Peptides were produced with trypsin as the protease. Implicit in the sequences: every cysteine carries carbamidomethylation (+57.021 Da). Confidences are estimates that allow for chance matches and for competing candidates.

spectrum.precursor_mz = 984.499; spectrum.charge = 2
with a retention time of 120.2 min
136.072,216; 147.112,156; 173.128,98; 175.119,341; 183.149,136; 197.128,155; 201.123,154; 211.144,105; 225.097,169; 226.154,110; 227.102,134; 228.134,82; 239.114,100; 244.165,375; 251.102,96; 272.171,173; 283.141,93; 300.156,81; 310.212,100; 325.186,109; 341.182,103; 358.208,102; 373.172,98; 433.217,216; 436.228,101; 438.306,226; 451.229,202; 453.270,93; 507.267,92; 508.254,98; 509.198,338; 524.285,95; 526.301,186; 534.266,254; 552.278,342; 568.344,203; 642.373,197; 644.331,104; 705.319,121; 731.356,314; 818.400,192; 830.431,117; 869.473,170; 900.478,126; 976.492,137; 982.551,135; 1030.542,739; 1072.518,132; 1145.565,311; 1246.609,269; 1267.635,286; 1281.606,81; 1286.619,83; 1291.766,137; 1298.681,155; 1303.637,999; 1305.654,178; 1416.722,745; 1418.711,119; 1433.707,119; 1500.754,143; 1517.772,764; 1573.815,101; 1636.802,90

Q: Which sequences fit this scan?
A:
1. (+42.01)-AISHTLGTDSLVSHAFNR (confidence 0.99)

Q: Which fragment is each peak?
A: 173.128 = int(IS-CO), 175.119 = y(1), 201.123 = int(IS), 225.097 = int(SH), 239.114 = int(HT), 433.217 = b(4)-H2O, 436.228 = y(3), 451.229 = b(4), 507.267 = y(4), 524.285 = a(5), 534.266 = b(5)-H2O, 552.278 = b(5), 644.331 = y(5), 731.356 = y(6), 830.431 = y(7), 1030.542 = y(9), 1145.565 = y(10), 1246.609 = y(11), 1286.619 = y(12)-NH3, 1303.637 = y(12), 1416.722 = y(13), 1500.754 = y(14)-NH3, 1517.772 = y(14), 1636.802 = y(15)-H2O